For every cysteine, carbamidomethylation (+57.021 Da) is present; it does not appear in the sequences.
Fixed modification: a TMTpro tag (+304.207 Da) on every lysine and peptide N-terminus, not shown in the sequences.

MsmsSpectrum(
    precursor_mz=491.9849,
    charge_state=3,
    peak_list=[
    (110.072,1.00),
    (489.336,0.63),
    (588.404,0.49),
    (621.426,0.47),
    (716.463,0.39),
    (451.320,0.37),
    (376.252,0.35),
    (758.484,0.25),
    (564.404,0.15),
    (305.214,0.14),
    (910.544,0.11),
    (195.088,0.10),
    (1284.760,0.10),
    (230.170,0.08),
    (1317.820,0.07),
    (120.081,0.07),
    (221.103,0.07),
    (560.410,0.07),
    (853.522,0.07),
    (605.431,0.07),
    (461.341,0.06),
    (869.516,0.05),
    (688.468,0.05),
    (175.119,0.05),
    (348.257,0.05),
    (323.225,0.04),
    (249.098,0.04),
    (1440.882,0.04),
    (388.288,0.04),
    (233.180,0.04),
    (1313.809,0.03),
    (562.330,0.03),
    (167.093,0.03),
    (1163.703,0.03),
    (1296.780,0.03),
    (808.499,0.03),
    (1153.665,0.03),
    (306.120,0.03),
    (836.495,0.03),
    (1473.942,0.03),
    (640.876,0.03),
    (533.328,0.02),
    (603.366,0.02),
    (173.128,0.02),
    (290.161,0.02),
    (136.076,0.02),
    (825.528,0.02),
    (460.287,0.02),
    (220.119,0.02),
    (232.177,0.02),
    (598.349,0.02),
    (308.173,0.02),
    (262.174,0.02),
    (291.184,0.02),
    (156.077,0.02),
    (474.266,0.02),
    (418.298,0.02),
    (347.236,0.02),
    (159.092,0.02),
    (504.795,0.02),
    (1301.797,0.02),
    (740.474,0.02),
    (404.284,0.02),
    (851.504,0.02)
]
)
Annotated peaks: y1 +K = 451.32 | y2 +L = 564.40 | y3 +G = 621.43 | y4 +H = 758.48 | b1 +A = 376.25 | b2 +L = 489.34 | b3 +V = 588.40 | b4 +Q = 716.46 | b5 +H = 853.52 | b6 +G = 910.54 | y4-H2O = 740.47 | y5-NH3 = 869.52 | b5-NH3 = 836.50 | a1 = 348.26 | a2 = 461.34 | a3 = 560.41 | a4 = 688.47 | a5 = 825.53 | parent = 1473.94 | int. HG-CO = 167.09 | int. HG = 195.09 | int. HGL = 308.17 | H immonium = 110.07 | whole tag = 305.21
Assignment: ALVQHGLK - confident, 99%
Mods: only the fixed ones
Elemental formula: C55[13C]14H118N14[15N]4O16
Calculated mass: 1472.9324 Da
Mass error: +0.3 ppm
Share of listed intensity explained: 78%
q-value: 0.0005
Observed mass: 1472.933 Da

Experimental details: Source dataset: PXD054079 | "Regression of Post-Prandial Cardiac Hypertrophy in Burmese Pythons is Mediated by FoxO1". The sample material stems from Python bivittatus. Conditions of this sample: material: heart ventricle tissue; mixed: pooled feeding timepoints (TMT multiplex). Digestion was done with trypsin. These spectra were measured on Q Exactive HF-X. Note that fragments of known charge are reported as if singly charged.